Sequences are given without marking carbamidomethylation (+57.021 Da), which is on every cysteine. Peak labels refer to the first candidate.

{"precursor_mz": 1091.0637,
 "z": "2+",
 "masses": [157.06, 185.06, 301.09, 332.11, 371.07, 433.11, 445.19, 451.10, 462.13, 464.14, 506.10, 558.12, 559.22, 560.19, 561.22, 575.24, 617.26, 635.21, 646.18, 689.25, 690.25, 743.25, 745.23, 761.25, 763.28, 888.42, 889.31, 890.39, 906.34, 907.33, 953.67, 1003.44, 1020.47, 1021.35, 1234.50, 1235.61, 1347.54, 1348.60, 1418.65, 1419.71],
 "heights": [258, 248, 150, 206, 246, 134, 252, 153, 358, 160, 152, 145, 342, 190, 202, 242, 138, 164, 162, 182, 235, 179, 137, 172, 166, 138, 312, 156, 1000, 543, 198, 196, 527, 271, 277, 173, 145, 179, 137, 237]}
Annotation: 332.11 -> y3, 445.19 -> y4, 559.22 -> y5, 906.34 -> y8, 1020.47 -> y9, 1234.50 -> y11, 1347.54 -> y12, 1418.65 -> y13, 185.06 -> b2, 371.07 -> b4, 635.21 -> b6, 763.28 -> b7, 888.42 -> y8-H2O, 889.31 -> y8-NH3, 1003.44 -> y9-NH3, 617.26 -> b6-H2O, 745.23 -> b7-H2O, 157.06 -> a2, 506.10 -> a5, 890.39 -> y8-NH3 isotope, 907.33 -> y8 isotope, 1021.35 -> y9 isotope, 1235.61 -> y11 isotope
Hits:
1) AIADYTQALTINPSYNLANK	99%
Elemental formula: C97H153N25O32 | Calculated monoisotopic mass: 2180.1113 Da | Precursor error: +0.7 ppm | Intensity explained: 65% | Backbone bonds with an ion: 11 of 19 | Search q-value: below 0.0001 | Neutral mass: 2180.113 Da | Residues whose order the peaks leave open: A1-I2, A3-D4, Y5-T6, T10-I11, P13-Y15, A18-K20

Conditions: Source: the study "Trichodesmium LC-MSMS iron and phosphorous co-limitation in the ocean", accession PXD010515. Species of origin: Trichodesmium erythraeum IMS101. Digest: trypsin. Acquired on Orbitrap Fusion. Expect fragment mass errors of up to 0.5 m/z.